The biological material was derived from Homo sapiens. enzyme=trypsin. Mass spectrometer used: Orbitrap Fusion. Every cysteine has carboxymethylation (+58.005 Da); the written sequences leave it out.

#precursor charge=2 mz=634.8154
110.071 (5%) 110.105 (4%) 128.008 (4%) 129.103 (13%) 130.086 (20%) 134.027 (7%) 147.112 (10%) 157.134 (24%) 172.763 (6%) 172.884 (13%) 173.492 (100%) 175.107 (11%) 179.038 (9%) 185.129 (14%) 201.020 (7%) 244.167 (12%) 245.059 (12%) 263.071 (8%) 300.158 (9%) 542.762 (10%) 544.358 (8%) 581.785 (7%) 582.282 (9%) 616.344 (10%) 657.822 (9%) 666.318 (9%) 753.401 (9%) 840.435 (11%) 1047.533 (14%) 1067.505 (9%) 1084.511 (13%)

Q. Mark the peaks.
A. 147.112 [y1], 616.344 [y5], 753.401 [y6], 840.435 [y7], 1084.511 [y9], 542.762 [y9^2], 185.129 [b2], 300.158 [b3], 129.103 [y1-H2O], 130.086 [y1-NH3], 157.134 [a2], 110.071 [immonium H]

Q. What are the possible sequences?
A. ALDESHNQNLK (prob. 99%)

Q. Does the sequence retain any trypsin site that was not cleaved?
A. No site was missed.

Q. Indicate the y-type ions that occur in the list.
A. y1, y5, y6, y7 and y9.

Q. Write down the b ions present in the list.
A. b2 and b3.